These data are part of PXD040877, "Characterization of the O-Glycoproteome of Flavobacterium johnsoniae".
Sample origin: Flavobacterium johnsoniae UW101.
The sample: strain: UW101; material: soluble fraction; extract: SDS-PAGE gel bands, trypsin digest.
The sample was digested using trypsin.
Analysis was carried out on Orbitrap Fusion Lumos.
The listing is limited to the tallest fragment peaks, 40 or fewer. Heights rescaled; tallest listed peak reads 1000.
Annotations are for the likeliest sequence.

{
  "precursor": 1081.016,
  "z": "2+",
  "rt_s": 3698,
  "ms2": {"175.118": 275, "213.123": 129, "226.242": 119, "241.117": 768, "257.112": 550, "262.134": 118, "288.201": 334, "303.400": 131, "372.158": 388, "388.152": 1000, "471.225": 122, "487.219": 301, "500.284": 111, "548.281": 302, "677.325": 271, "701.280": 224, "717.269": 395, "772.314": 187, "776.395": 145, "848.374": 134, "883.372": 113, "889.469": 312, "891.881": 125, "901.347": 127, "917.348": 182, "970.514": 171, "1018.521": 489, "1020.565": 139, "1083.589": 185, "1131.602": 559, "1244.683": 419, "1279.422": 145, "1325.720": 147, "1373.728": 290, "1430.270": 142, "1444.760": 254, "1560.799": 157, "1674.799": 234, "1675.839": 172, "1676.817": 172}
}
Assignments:
mz,ion
175.118,y1 +R
288.201,y2 +I
548.281,y4 +ME
677.325,y5 +E
776.395,y6 +V
889.469,y7 +L
1018.521,y8 +E
1131.602,y9 +L
1244.683,y10 +L
1373.728,y11 +E
1444.760,y12 +A
1674.799,y14 +DD
241.117,b2 +(+26.02)-VD
388.152,b3 +M(+15.99)
487.219,b4 +V
717.269,b6 +DD
917.348,b8 +AE
213.123,a2
Candidate peptides:
1. (+26.02)-VDM(+15.99)VDDAELLELVEMEIR | 90%
Mods: an acetaldehyde adduct on the N-terminus and oxidation on M3
Backbone bonds with an ion: 14 of 17
Protein: Elongation factor Tu (tuf, A5FIJ9)
Protein's organism: Flavobacterium johnsoniae
Neutral mass: 2160.017 Da
Residues the ladder does not order: V1-D2, M15-E16